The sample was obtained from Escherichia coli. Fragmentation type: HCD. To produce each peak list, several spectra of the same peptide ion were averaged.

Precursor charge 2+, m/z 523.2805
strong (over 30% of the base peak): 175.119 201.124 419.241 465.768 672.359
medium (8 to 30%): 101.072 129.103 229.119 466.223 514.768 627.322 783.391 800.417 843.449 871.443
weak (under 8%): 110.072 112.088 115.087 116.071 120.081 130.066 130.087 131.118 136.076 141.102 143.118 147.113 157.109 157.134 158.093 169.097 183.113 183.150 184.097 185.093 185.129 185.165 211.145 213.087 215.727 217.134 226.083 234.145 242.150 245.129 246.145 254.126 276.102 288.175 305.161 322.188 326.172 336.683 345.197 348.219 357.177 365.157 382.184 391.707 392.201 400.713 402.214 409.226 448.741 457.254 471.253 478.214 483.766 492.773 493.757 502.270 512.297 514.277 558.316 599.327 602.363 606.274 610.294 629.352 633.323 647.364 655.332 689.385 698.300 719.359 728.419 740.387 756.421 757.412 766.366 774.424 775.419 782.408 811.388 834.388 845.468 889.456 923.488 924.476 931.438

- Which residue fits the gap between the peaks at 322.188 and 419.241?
  The step is 97.053; proline (P) has residue mass 97.053 and matches it.

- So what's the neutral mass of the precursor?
  Multiplying (m/z − 1.00728) by 2 gives a neutral mass of 1044.546 Da.

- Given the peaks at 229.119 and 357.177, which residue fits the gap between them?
  Subtraction gives 128.058, which matches the residue mass of glutamine (Q) (128.059).

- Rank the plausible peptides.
  DLQNRPFR, near certain

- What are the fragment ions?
  175.119 = y(1), 322.188 = y(2), 419.241 = y(3), 288.175 = y(4)++, 689.385 = y(5), 345.197 = y(5)++, 409.226 = y(6)++, 465.768 = y(7)++, 229.119 = b(2), 357.177 = b(3), 627.322 = b(5), 871.443 = b(7), 157.109 = y(1)-H2O, 158.093 = y(1)-NH3, 305.161 = y(2)-NH3, 402.214 = y(3)-NH3, 558.316 = y(4)-NH3, 672.359 = y(5)-NH3, 336.683 = y(5)-NH3++, 800.417 = y(6)-NH3, 400.713 = y(6)-NH3++, 457.254 = y(7)-NH3++, 610.294 = b(5)-NH3, 201.124 = a(2), 599.327 = a(5), 843.449 = a(7), 514.277 = precursor-H2O++, 514.768 = precursor-NH3++, 217.134 = internal PF-CO, 242.150 = internal LQ, 245.129 = internal PF, 512.297 = internal LQNR, 101.072 = immonium Q, 112.088 = immonium R-NH3, 120.081 = immonium F

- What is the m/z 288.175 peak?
  m/z 288.175 = y(4)++; the last 4 residues (RPFR), charge 2+.

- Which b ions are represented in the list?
  b2, b3, b5 and b7.

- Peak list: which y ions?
  y1, y2, y3, y4, y5, y6 and y7.